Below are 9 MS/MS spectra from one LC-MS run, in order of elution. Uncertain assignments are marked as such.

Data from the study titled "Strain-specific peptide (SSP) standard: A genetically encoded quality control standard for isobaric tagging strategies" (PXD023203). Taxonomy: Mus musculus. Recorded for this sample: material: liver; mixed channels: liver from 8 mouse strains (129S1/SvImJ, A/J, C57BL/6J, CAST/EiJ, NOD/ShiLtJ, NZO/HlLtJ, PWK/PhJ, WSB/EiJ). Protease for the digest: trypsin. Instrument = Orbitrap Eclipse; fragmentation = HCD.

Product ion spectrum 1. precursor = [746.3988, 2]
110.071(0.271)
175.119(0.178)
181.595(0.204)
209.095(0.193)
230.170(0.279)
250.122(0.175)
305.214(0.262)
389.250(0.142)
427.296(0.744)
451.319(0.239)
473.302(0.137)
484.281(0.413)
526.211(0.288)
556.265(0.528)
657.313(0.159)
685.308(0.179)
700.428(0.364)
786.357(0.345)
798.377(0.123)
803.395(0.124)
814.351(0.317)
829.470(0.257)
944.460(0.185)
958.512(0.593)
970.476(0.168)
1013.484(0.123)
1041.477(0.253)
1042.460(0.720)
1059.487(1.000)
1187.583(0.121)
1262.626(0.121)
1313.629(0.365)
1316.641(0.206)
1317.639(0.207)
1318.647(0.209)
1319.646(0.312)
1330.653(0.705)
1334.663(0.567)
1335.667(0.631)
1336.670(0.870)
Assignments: y1 +K[TMTpro] 451.319, y5 958.512, b3 +[TMTpro]-NDE[Cation:Na] 685.308, b4 +E 814.351, b6 +LN 1041.477, a3 657.313, a4 786.357, a6 1013.484, whole tag 305.214
Top candidate: [TMTpro]-NDEELNK[TMTpro] plus a sodium ion in place of a proton (+21.982 Da), site not determined - 0.40; anything else - 0.60

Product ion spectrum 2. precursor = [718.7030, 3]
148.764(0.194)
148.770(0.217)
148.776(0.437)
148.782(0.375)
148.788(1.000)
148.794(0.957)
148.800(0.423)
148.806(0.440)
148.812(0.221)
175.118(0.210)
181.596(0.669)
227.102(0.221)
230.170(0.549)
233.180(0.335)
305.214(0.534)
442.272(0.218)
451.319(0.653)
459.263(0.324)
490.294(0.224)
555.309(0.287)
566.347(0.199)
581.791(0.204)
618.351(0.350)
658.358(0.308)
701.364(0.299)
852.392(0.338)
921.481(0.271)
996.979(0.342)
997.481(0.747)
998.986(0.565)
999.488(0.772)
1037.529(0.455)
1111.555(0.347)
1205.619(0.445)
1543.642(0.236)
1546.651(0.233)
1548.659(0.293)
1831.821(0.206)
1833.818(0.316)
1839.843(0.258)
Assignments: y1 +K[TMTpro] 451.319, y2 +D 566.347, y5 +PEE 921.481, b2 +[TMTpro]-GQ 490.294, b4 +AG 618.351, whole tag 305.214
Top candidate: [TMTpro]-GQAGPEGAAPAPEEDK[TMTpro] + a sodium ion in place of a proton (+21.982 Da) (site open) - 0.40; anything else - 0.60

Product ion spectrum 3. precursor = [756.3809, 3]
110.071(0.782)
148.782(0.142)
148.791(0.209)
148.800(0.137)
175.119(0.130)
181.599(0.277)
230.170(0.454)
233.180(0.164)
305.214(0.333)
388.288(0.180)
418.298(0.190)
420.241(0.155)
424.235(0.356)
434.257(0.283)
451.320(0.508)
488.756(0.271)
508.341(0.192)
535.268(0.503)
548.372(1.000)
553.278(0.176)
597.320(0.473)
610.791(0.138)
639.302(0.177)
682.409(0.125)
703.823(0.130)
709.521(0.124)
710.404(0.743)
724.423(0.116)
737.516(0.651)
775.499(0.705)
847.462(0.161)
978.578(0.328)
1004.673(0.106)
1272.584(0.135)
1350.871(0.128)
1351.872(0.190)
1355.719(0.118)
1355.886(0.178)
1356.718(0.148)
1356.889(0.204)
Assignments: none
Top candidate: none found

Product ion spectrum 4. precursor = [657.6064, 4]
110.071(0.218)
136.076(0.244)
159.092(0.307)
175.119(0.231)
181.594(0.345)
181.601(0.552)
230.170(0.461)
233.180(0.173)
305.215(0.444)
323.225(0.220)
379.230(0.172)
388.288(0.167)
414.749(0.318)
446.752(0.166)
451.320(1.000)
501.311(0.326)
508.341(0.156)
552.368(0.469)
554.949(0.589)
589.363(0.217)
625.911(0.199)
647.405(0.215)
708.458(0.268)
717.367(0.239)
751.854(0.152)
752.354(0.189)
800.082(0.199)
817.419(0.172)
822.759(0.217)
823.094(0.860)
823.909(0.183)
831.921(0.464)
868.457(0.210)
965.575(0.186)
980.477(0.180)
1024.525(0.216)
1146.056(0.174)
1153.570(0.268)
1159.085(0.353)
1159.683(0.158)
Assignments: y1 +K[TMTpro] 451.320, y2 +T 552.368, y4 +GV 708.458, y6 +AW 965.575, y13++ 868.457, b5++ 446.752, b12++ 831.921, b12+++ 554.949, b2-NH3 501.311, b10-NH3++ 717.367, b15-NH3++ 980.477, immonium Y 136.076, immonium W 159.092, whole tag 305.215
Top candidate: [TMTpro]-GRPYNPSMSRPDAWGVTK[TMTpro] - 0.85; anything else - 0.15

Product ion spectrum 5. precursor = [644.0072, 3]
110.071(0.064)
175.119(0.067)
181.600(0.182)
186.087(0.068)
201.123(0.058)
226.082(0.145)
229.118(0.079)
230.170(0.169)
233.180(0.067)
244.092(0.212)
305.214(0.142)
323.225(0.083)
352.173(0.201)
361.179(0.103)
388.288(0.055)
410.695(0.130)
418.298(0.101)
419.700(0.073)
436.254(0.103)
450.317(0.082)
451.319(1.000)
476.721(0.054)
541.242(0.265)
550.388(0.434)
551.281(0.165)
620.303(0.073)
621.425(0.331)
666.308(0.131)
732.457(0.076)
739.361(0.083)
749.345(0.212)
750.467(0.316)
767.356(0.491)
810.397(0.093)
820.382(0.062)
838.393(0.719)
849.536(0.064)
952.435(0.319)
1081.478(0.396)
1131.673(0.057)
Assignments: y1 +K[TMTpro] 451.319, y2 +V 550.388, y3 +A 621.425, y4 +E 750.467, y5 +V 849.536, b1 +[TMTpro]-M 436.254, b2 +D 551.281, b3 +S[Formyl] 666.308, b4 +T 767.356, b5 +A 838.393, b6 +N 952.435, b7 +E 1081.478, y4-H2O 732.457, b4-H2O 749.345, b5-H2O 820.382, a4 739.361, a5 810.397, int(AN) 186.087, int(EV-CO) 201.123, int(NE-H2O) 226.082, int(EV) 229.118, int(NE) 244.092, whole tag 305.214
Top candidate: [TMTpro]-MDS[Formyl]TANEVEAVK[TMTpro] - 0.75; [TMTpro]-MDST[Formyl]ANEVEAVK[TMTpro] - 0.15

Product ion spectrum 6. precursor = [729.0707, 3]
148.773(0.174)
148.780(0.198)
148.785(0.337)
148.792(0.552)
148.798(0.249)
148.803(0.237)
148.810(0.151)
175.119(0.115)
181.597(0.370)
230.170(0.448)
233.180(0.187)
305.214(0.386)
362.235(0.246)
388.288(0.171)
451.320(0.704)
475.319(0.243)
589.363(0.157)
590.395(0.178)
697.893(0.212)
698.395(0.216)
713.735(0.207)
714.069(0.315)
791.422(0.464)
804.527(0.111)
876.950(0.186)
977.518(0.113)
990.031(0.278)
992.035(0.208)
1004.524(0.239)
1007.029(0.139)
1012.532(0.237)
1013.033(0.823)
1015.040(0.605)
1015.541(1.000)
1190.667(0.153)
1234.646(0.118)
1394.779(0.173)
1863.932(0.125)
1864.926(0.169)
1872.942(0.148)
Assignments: y1 +K[TMTpro] 451.320, y9 1394.779, y9++ 697.893, b1 +[TMTpro]-G 362.235, b2 +L 475.319, b3 +N 589.363, b5 +SD 791.422, b7 +SV 977.518, y2-NH3 590.395, y4-NH3 804.527, y7-H2O 1190.667, whole tag 305.214, y9++ iso1 698.395
Top candidate: [TMTpro]-GLNSDSVT[Formyl]EETLRK[TMTpro] - 0.35; anything else - 0.65

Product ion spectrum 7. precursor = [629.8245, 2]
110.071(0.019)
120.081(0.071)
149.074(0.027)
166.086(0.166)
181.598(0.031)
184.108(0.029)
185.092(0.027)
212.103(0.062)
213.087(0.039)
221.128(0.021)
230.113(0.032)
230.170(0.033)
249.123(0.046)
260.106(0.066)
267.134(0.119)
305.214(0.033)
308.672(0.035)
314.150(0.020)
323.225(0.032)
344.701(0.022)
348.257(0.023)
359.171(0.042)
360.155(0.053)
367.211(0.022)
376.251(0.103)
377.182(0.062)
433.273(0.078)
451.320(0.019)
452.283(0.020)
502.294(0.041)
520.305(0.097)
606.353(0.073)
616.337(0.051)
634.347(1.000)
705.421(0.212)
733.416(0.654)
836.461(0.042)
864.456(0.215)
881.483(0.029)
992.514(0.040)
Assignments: y1 +F 166.086, y2 +T 267.134, b1 +[TMTpro]-A 376.251, b2 +G 433.273, b3 +S 520.305, b4 +N 634.347, b5 +V 733.416, b6 +M 864.456, b7 +Q 992.514, y2-H2O 249.123, y3-H2O 377.182, b3-H2O 502.294, b4-H2O 616.337, a1 348.257, a4 606.353, a5 705.421, a6 836.461, int(QT-H2O) 212.103, int(QT) 230.113, int(MQ) 260.106, int(VMQ) 359.171, immonium F 120.081, whole tag 305.214
Top candidate: [TMTpro]-AGSNVMQTF - 0.99

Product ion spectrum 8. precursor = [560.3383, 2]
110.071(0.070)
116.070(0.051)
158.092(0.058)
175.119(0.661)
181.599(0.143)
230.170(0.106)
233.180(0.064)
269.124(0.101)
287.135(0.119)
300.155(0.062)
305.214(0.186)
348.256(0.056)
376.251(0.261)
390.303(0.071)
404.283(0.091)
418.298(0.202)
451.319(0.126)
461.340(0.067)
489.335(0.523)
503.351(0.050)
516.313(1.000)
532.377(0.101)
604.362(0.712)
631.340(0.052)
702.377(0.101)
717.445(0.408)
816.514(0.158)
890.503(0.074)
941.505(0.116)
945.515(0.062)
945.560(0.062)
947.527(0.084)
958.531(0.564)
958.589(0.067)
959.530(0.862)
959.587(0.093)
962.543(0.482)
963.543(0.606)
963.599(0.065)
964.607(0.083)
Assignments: y1 +R 175.119, y4 +LVE 516.313, y5 +D 631.340, y6 +A 702.377, b1 +[TMTpro]-L 418.298, b2 +A 489.335, b3 +D 604.362, b4 +L 717.445, b5 +V 816.514, b6 +E 945.560, y1-NH3 158.092, y2-NH3 287.135, a1 390.303, a2 461.340, int(ADL) 300.155, whole tag 305.214
Top candidate: [TMTpro]-LADLVER - 0.98

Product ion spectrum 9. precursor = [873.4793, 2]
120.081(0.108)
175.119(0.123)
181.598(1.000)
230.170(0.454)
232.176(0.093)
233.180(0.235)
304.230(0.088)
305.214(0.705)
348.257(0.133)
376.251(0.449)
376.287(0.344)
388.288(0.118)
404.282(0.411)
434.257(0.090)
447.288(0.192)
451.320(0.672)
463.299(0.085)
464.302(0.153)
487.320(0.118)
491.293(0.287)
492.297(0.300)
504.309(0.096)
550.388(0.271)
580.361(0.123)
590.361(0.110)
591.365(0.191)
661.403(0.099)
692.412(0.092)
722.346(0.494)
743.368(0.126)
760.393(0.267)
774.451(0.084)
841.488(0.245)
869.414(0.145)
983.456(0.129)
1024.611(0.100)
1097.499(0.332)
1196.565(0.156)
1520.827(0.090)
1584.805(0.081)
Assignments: y1 +K[TMTpro] 451.320, y2 +V 550.388, y6 1024.611, b1 +[TMTpro]-A 376.251, b2 +A 447.288, b3 +G 504.309, b5 +CD 722.346, b6 +F 869.414, b7 +N 983.456, b8 +N 1097.499, b9 +V 1196.565, a1 348.257, immonium F 120.081, whole tag 305.214
Top candidate: [TMTpro]-AAGCDFNNVVK[TMTpro] - 0.99